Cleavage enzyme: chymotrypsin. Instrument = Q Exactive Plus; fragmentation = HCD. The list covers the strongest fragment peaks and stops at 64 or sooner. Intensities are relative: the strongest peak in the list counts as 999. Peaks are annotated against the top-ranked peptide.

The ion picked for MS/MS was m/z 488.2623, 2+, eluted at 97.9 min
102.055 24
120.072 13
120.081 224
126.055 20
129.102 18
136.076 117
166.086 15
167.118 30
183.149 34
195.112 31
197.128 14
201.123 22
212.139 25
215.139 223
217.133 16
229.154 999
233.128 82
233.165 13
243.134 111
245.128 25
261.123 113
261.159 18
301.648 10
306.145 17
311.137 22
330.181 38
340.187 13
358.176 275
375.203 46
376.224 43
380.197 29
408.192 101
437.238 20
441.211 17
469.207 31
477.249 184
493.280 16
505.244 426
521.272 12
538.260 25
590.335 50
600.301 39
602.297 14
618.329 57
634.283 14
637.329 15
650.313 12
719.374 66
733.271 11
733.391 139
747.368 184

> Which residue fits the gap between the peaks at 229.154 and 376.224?
Gap: 147.070 | Match: phenylalanine (F) | Residue mass: 147.068

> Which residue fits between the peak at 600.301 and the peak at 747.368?
The two peaks differ by 147.067; this matches phenylalanine (F), residue mass 147.068.

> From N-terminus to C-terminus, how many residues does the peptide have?
It contains 8 residues.

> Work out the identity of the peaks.
229.154  y2
376.224  y3
733.391  y6
243.134  b2
340.187  b3
437.238  b4
600.301  b5
747.368  b6
521.272  y4-18
215.139  a2
719.374  a6
167.118  internal PP-28
195.112  internal PP
217.133  internal FP-28
233.128  internal PY-28
245.128  internal FP
261.123  internal PY
311.137  internal YF
358.176  internal PPY
408.192  internal PYF
505.244  internal PPYF
602.297  internal PPYFP
102.055  imm(E)
120.081  imm(F)
136.076  imm(Y)

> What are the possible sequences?
IEPPYFPL [95%]

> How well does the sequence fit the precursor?
Calculation gives m/z 488.2629, hence an error of -1.3 ppm.

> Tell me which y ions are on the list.
y2, y3 and y6.